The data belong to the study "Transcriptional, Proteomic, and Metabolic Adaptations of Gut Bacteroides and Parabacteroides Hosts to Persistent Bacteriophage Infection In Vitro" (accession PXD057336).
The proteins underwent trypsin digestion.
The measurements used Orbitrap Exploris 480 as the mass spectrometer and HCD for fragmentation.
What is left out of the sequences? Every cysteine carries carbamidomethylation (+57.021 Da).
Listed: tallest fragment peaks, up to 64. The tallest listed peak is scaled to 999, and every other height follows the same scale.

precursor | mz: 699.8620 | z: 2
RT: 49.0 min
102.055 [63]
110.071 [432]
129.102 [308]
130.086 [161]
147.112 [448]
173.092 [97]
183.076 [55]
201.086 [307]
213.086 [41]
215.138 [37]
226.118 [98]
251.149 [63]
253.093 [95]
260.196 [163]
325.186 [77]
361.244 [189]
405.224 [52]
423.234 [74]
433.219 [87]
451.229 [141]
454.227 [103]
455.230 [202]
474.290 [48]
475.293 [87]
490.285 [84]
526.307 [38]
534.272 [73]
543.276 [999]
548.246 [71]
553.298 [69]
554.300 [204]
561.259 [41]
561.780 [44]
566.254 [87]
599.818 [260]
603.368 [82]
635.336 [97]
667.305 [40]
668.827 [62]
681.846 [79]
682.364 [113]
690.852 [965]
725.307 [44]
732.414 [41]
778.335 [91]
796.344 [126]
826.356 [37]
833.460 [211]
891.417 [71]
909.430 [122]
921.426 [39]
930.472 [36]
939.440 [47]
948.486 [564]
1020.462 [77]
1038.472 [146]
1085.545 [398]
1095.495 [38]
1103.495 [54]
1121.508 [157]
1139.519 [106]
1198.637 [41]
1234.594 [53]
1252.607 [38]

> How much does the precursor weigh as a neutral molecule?
That works out to 1397.709 Da: (m/z − 1.00728) × 2.

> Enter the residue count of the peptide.
The peptide is 12 residues long.

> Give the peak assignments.
ion	m/z
y1 +K	147.112
y2 +L	260.196
y3 +T	361.244
y4 +E	490.285
y5 +I	603.368
y6 +E	732.414
y7 +T	833.460
y8 +D	948.486
y9 +H	1085.545
y9^2	543.276
y10 +I	1198.637
y10^2	599.818
y11^2 +A	635.336
b2 +EA	201.086
b4 +IH	451.229
b5 +D	566.254
b6 +T	667.305
b7 +E	796.344
b8 +I	909.430
b9 +E	1038.472
b10 +T	1139.519
b11 +L	1252.607
y1-18	129.102
y1-17	130.086
y8-18	930.472
y9-18^2	534.272
b2-18	183.076
b4-18	433.219
b5-18	548.246
b7-18	778.335
b8-18	891.417
b9-18	1020.462
b10-18	1121.508
b10-18^2	561.259
b11-18	1234.594
a1	102.055
a2	173.092
a4	423.234
prec-18^2	690.852
internal TL	215.138
internal IH	251.149
internal HD	253.093
Imm-H	110.071

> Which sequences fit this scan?
EAIHDTEIETLK - near certain